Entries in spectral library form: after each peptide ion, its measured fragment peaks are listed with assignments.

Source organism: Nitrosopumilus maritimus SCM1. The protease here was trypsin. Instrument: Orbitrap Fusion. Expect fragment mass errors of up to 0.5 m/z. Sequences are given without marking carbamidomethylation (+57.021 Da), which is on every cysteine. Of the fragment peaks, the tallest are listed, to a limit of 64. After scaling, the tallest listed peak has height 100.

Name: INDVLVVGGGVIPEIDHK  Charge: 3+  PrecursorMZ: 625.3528
171.08; 11
185.16; 12
186.11; 8
213.17; 20
215.15; 11
228.17; 17 = b2
230.11; 8
233.11; 7
243.16; 8
261.12; 9
271.15; 15
284.20; 25 = y2
297.12; 11
328.22; 14
329.15; 15
343.20; 27 = b3
360.70; 8 = y6-H2O^2+
369.75; 16 = y6^2+
370.28; 23
385.26; 8
386.29; 8
397.24; 9
398.20; 8
399.24; 11 = y3
403.27; 10
414.29; 8 = a4
427.28; 10
434.21; 8 = b9^2+
442.26; 18 = b4
455.29; 15
480.30; 12
485.28; 10
498.35; 13
516.27; 9
524.30; 8
538.27; 8 = b5-NH3
541.32; 14
555.38; 12 = b5
582.34; 8
592.27; 11
599.37; 9
604.23; 9
610.27; 15
610.84; 17 = y12^2+
611.39; 11
641.37; 8 = y5
654.37; 12 = b6
660.38; 8 = y13^2+
668.52; 7
717.27; 14 = y14^2+
720.37; 11 = y6-H2O
738.43; 100 = y6
739.43; 38 = y6 M+1
753.45; 8 = b7
781.42; 7
851.55; 28 = y7
852.47; 11 = y7 M+1
924.51; 11 = b10
1007.59; 8 = y9
1064.66; 9 = y10
1121.68; 33 = y11
1122.59; 25 = y11 M+1
1220.74; 22 = y12
1221.68; 13 = y12 M+1
Confidence: 99%

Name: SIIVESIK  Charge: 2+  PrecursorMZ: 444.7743
99.26; 7
104.21; 8
110.15; 9
120.19; 24
129.20; 24 = y1-H2O
130.20; 10
131.19; 8
136.24; 15
141.22; 6
147.19; 17 = y1
149.15; 11
159.15; 10
167.10; 6
173.20; 100 = a2
174.19; 7
175.21; 6
183.19; 5 = b2-H2O
185.26; 11
187.21; 5
199.29; 6
200.27; 4
201.16; 41 = b2
204.20; 5
213.19; 9
225.15; 6
229.18; 6
230.20; 5
233.27; 9
243.22; 7 = y2-NH3
260.32; 12 = y2
261.25; 5
274.16; 7
341.09; 31
342.26; 7
347.33; 12 = y3
356.33; 5
358.25; 8
359.04; 64
373.36; 6
406.30; 6
411.34; 9
415.22; 5
429.24; 14
435.28; 6
458.31; 5 = y4-H2O
471.26; 7
476.37; 15 = y4
502.38; 8
528.34; 7
531.43; 8
548.39; 6
575.43; 27 = y5
576.39; 8 = y5 M+1
615.47; 8
644.45; 11
661.48; 6
688.50; 53 = y6
689.50; 24 = y6 M+1
712.37; 4
730.49; 20
731.41; 10
758.50; 10
787.53; 17
788.52; 10
Confidence: 99%

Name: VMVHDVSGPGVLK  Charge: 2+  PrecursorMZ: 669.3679
129.12; 15 = y1-H2O
130.09; 8
133.06; 11
136.08; 13
147.07; 13 = y1
203.14; 19 = a2
231.14; 26 = b2
237.17; 8
253.12; 8
260.20; 16 = y2
319.19; 13
327.08; 13
344.12; 14
345.17; 13
396.17; 17
414.16; 9
416.26; 9 = y4
433.21; 37
434.23; 14
453.12; 36
454.16; 26
467.31; 12 = b4
471.12; 19
472.16; 16
473.19; 8
487.24; 16
488.23; 8
490.27; 12
504.81; 47 = y10^2+
505.28; 34
513.36; 8 = y5
544.20; 26
545.26; 21
554.33; 22 = a5 or y11^2+
554.77; 16
562.27; 42
563.28; 31
570.46; 8 = y6
582.29; 18 = b5
615.27; 10
619.87; 9 = y12^2+
620.39; 8
657.47; 20 = y7
658.47; 16
660.32; 12 = precursor-H2O^2+
675.41; 98
676.37; 100
677.39; 23
756.47; 17 = y8
757.50; 9 = y8 M+1
774.49; 8
775.41; 11
830.48; 13
831.47; 33
832.47; 42
833.48; 11
871.51; 35 = y9
872.56; 18 = y9 M+1
979.42; 12 = b10
1008.63; 24 = y10
1009.63; 19 = y10 M+1
1078.53; 14 = b11
1107.72; 10 = y11
1108.66; 13
Confidence: 99%

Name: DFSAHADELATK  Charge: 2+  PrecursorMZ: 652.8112
129.09; 37 = y1-H2O
130.10; 14
136.06; 17
147.12; 21 = y1
175.12; 18
199.05; 11
209.16; 10
213.08; 16
226.19; 23
227.11; 10
235.11; 27 = a2
248.18; 25 = y2
263.12; 15 = b2
319.29; 10 = y3
332.16; 17 = b3-H2O
337.18; 17
342.06; 12
355.21; 10
442.73; 24 = y8^2+
443.25; 15
470.31; 11
478.26; 11 = y9^2+
515.33; 16
521.74; 23 = y10^2+
522.29; 23
530.21; 10 = a5
558.22; 16 = b5
561.36; 12 = y5
578.36; 11
588.30; 44
588.75; 25
589.30; 14
595.35; 17 = y11^2+
595.81; 13
629.33; 11 = b6
634.29; 10
634.84; 10
643.38; 48
643.88; 71 = precursor-H2O^2+
644.34; 47
644.84; 32
671.47; 23
747.42; 26 = y7
748.36; 11 = y7 M+1
834.55; 36
835.49; 18
873.35; 14 = b8
881.54; 10
884.46; 24 = y8
949.53; 42
950.59; 17
955.56; 9 = y9
982.65; 9
986.43; 13 = b9
1042.48; 13 = y10
1043.56; 9 = y10 M+1
1057.50; 17 = b10
1058.39; 26
1078.63; 49
1079.57; 36
1080.54; 9
1175.63; 100
1176.66; 61
1177.67; 24
Confidence: 99%

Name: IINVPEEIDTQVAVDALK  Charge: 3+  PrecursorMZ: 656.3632
147.10; 15 = y1
186.12; 29
199.22; 83 = a2
200.20; 14
216.14; 14
217.13; 10
227.20; 53 = b2
228.11; 14
230.14; 10
244.07; 13
260.18; 16 = y2
327.24; 14
331.31; 15 = y3
341.26; 81 = b3
342.27; 24
356.18; 44
357.19; 20
358.19; 14
412.33; 32 = a4
413.25; 19
440.29; 53 = b4
441.30; 22 = b4 M+1
446.31; 20 = y4
469.26; 25
470.26; 17
535.30; 12
545.38; 26 = y5
546.32; 9 = y5 M+1
569.29; 9
584.33; 44
585.34; 14
616.44; 100 = y6
617.46; 41 = y6 M+1
618.38; 12
650.35; 19
667.33; 17
679.47; 11
685.41; 13
696.36; 9
715.50; 91 = y7
716.43; 33 = y7 M+1
755.43; 21 = y14-H2O^2+
755.93; 26
756.46; 12
764.44; 25 = y14^2+
764.91; 23
765.48; 12
795.42; 39 = b7
796.42; 13 = b7 M+1
813.45; 10
826.49; 11 = y8-NH3
843.54; 27 = y8
844.62; 13 = y8 M+1
908.56; 9 = b8
937.55; 9
944.59; 26 = y9
946.46; 9
1042.60; 9 = y10-NH3
1059.64; 33 = y10
1060.60; 17 = y10 M+1
1068.60; 12
1069.64; 9
1172.63; 9 = y11
1301.77; 11 = y12
Confidence: 99%

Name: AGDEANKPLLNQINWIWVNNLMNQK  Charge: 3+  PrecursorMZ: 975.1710
159.12; 18 = immonium W
243.15; 18
389.23; 27 = y3
520.29; 17 = y4
626.41; 25 = b12^2+
626.93; 11
627.40; 11
686.36; 11 = b7
731.38; 10
739.97; 13 = b14^2+
747.45; 10 = y6
793.30; 10
824.47; 12
833.00; 26 = b15^2+
833.47; 23
861.52; 43 = y7
862.46; 20 = y7 M+1
873.18; 10
881.07; 10
885.71; 11
889.70; 14 = b16^2+
917.51; 11
922.55; 12
927.59; 15
937.54; 15
942.00; 13
954.71; 11
960.59; 43 = y8
961.59; 16 = y8 M+1
963.17; 11
963.69; 26
964.85; 18
965.86; 14
967.88; 20
969.47; 13 = precursor-H2O^3+
969.89; 12
984.61; 20
984.92; 13
989.76; 22
990.93; 26
991.70; 40
992.47; 23
995.34; 11
1000.53; 17
1009.52; 19 = b10
1009.95; 11
1020.26; 28
1024.98; 15
1040.78; 33
1046.49; 16
1129.56; 12 = y9-NH3
1146.64; 100 = y9
1147.59; 46 = y9 M+1
1148.62; 14
1251.71; 11 = b12
1259.73; 31 = y10
1260.73; 24 = y10 M+1
1364.77; 14 = b13
1365.72; 10 = b13 M+1
1445.76; 15 = y11
1446.72; 10 = y11 M+1
1478.83; 10 = b14
1559.83; 17 = y12
1560.81; 14 = y12 M+1
Confidence: 99%